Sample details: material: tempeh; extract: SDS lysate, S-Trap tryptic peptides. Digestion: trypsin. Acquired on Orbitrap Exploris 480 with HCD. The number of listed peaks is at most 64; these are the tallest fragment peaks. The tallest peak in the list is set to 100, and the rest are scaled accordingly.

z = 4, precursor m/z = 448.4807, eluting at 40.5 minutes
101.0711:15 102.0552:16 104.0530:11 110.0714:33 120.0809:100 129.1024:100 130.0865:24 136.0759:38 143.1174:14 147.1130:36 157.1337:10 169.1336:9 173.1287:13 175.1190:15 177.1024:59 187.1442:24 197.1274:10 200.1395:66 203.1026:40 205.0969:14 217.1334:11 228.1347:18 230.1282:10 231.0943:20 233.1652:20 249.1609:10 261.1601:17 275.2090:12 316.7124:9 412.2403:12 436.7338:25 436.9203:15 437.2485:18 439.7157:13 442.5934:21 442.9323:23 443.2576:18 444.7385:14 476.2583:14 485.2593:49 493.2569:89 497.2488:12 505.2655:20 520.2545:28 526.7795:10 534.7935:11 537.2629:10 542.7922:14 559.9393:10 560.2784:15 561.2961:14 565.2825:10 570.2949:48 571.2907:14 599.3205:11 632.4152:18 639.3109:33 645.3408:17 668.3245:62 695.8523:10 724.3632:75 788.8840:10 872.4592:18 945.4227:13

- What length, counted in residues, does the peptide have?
  It has 16 residues.

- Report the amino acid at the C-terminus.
  K = lysine.

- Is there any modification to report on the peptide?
  No modifications to list.

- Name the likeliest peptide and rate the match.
  LTEGLGFKHDQESTTK, very high, 99%

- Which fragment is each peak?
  [(101.07, "immonium Q"), (102.06, "immonium E"), (110.07, "immonium H"), (120.08, "immonium F"), (129.10, "y1-H2O"), (130.09, "y1-NH3"), (147.11, "y1"), (187.14, "a2"), (197.13, "b2-H2O"), (228.13, "GLG internal"), (537.26, "y9²⁺"), (559.94, "y15³⁺"), (560.28, "y15³⁺ isotope"), (565.28, "y5"), (639.31, "y11²⁺"), (695.85, "y12²⁺"), (724.36, "y13²⁺"), (788.88, "y14²⁺"), (945.42, "y8")]

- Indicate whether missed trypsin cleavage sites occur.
  The peptide has 1, after K8.

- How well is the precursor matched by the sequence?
  That is an error of +5.0 ppm, since the calculated m/z is 448.4784.

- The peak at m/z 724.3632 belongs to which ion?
  The ion at m/z 724.3632 is y13²⁺, corresponding to the last 13 residues (GLGFKHDQESTTK), charge 2+.